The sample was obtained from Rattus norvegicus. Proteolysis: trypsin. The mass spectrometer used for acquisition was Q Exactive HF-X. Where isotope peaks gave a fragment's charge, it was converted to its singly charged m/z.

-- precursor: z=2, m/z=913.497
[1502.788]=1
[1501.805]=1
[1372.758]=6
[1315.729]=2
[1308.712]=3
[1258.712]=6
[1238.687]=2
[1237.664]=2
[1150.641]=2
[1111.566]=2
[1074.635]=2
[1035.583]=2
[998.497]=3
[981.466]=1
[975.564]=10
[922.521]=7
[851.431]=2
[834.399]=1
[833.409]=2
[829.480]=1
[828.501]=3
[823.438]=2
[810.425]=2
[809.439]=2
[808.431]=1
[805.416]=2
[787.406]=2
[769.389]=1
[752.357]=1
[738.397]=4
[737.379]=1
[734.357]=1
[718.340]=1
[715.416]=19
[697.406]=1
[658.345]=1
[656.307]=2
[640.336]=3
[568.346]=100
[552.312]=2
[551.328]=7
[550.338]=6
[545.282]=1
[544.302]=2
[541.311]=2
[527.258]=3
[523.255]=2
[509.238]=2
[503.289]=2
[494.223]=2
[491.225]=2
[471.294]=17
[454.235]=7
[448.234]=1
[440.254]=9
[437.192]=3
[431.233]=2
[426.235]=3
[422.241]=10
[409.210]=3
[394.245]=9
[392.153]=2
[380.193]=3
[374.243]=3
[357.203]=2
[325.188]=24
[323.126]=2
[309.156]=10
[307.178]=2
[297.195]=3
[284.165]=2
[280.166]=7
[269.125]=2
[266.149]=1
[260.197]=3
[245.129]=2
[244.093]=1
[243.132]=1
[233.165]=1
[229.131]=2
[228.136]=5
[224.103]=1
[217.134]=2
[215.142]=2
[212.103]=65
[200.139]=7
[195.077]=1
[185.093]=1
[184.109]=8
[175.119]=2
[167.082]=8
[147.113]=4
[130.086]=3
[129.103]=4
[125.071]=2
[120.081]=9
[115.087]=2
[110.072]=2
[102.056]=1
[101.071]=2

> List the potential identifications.
PNLEGGPSVFIFPPNIK
Match probability: 0.99
Next best: nothing close

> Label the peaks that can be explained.
147.11 = y1, 260.20 = y2, 374.24 = y3, 471.29 = y4, 568.35 = y5, 715.42 = y6, 828.50 = y7, 975.56 = y8, 1074.64 = y9, 1258.71 = y11, 1315.73 = y12, 1372.76 = y13, 1501.81 = y14, 212.10 = b2, 325.19 = b3, 454.24 = b4, 752.36 = b8, 851.43 = b9, 998.50 = b10, 1111.57 = b11, 129.10 = y1-H2O, 130.09 = y1-NH3, 195.08 = b2-NH3, 307.18 = b3-H2O, 494.22 = b5-NH3, 734.36 = b8-H2O, 833.41 = b9-H2O, 834.40 = b9-NH3, 981.47 = b10-NH3, 184.11 = a2, 297.20 = a3, 426.24 = a4, 823.44 = a9, 167.08 = internal-PS-H2O, 185.09 = internal-PS, 200.14 = internal-NL-CO, 217.13 = internal-FP-CO, 228.14 = internal-NL, 243.13 = internal-LE, 244.09 = internal-EGG, 245.13 = internal-FP, 309.16 = internal-PPN, 422.24 = internal-PPNI, 102.06 = imm(E), 120.08 = imm(F)

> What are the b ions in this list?
b2, b3, b4, b8, b9, b10 and b11.

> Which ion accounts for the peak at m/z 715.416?
The peak at m/z 715.416 belongs to y6, i.e. the last 6 residues (FPPNIK), charge 1+.

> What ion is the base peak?
You are looking at y5 at m/z 568.346, which corresponds to the last 5 residues (PPNIK), charge 1+.

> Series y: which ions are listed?
y1, y2, y3, y4, y5, y6, y7, y8, y9, y11, y12, y13 and y14.